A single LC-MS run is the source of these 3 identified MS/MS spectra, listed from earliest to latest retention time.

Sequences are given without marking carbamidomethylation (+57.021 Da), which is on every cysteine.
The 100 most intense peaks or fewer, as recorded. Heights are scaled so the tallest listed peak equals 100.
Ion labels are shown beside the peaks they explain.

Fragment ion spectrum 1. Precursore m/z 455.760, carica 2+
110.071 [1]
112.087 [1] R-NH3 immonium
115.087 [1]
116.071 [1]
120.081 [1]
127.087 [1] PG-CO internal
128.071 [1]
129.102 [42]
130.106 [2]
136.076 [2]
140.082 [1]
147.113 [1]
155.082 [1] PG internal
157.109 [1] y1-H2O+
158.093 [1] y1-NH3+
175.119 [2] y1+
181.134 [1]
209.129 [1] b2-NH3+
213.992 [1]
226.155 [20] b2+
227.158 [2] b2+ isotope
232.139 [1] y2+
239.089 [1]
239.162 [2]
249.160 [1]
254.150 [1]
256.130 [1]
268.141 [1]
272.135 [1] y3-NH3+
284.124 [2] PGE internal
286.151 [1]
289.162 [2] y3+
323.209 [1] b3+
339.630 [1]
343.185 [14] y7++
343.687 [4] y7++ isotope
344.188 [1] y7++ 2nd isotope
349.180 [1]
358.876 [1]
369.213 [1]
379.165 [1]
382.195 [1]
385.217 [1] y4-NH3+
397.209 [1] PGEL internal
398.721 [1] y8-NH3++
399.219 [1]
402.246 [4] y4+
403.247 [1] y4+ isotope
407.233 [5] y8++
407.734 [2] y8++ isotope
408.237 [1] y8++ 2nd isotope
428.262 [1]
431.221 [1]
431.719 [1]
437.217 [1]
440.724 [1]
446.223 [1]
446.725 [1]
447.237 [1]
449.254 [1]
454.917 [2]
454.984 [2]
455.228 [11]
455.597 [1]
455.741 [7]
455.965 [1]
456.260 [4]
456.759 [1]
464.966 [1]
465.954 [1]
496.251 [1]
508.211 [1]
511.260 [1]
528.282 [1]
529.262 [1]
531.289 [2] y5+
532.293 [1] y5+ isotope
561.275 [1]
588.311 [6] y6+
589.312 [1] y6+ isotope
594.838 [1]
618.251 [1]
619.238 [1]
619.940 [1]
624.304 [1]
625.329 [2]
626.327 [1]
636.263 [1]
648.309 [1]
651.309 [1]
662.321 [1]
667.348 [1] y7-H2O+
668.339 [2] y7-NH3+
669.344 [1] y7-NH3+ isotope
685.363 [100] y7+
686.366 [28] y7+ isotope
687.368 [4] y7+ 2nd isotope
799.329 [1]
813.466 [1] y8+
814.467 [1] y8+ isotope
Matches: {"PKPGELGGR": "confident"}
Theoretical neutral mass: 909.5032 Da
Bond coverage: 8 of 8
Measured neutral mass: 909.505 Da

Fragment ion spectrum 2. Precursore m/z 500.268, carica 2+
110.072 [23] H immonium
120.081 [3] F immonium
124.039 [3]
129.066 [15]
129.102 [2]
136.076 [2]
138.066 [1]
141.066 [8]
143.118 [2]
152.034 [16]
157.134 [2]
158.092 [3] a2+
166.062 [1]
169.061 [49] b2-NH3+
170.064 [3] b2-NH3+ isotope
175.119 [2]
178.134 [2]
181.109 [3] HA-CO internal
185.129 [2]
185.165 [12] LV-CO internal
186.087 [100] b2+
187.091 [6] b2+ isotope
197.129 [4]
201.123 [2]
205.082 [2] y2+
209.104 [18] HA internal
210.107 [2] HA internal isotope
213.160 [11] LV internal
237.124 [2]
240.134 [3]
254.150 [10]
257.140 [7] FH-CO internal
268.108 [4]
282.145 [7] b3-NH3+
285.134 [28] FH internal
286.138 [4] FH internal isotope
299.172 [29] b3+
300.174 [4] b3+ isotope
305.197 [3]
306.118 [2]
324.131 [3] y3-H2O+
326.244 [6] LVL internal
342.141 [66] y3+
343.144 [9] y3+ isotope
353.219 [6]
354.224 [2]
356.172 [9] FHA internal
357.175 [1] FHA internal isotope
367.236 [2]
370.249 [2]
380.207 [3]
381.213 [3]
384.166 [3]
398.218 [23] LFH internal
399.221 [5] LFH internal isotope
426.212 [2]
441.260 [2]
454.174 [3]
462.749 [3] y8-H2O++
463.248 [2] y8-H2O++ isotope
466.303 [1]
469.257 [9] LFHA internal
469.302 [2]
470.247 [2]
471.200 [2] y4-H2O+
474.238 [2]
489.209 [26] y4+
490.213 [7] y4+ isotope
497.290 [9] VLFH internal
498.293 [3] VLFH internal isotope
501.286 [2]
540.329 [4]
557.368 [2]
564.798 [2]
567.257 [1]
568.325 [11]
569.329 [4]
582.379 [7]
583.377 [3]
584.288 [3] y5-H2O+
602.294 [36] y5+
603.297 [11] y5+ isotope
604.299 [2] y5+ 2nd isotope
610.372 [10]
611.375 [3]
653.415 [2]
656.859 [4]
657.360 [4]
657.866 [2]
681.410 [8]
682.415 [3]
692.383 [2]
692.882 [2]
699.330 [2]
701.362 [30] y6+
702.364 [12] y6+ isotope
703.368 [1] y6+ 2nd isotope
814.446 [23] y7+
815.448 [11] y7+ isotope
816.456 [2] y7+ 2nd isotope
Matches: {"GQLVLFHAD": "confident"}
Theoretical neutral mass: 998.5185 Da
Bond coverage: 6 of 8
Measured neutral mass: 998.521 Da

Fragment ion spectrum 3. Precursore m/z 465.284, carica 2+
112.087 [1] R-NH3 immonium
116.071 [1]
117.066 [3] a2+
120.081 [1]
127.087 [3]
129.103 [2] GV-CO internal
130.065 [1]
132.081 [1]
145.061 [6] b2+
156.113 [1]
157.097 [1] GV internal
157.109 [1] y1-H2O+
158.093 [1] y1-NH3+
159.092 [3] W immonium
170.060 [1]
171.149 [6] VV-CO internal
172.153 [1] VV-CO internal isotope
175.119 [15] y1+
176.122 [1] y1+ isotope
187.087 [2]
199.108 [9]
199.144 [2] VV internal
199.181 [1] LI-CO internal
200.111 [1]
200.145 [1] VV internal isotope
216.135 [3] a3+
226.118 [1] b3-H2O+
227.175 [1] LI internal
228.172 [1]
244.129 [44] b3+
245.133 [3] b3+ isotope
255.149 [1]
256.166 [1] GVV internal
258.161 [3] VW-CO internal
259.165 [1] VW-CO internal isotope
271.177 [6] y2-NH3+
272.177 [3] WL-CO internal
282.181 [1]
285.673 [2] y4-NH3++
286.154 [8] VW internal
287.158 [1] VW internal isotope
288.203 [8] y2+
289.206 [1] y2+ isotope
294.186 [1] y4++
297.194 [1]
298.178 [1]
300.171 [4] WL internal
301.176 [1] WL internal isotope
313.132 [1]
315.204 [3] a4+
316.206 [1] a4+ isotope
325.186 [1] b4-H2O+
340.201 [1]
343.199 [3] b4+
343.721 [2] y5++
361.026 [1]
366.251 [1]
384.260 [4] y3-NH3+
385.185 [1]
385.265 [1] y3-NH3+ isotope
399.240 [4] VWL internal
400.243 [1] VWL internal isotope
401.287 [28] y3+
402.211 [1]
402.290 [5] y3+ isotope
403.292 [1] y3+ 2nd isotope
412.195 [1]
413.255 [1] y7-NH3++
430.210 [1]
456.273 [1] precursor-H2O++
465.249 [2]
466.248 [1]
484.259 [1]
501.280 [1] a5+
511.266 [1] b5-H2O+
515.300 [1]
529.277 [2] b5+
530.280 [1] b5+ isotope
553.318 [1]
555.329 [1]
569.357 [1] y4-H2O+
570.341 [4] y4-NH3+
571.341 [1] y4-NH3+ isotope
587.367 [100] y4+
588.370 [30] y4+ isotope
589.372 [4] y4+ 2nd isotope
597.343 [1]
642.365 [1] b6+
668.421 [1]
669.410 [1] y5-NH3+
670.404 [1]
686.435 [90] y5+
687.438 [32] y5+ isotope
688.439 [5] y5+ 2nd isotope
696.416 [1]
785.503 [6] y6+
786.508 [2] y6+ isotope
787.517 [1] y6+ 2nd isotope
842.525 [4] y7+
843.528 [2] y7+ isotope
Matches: {"SGVVWLIR": "confident"}
Theoretical neutral mass: 928.5494 Da
Bond coverage: 7 of 7
Measured neutral mass: 928.553 Da

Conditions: Organism: Homo sapiens. Fragmentation mode: HCD.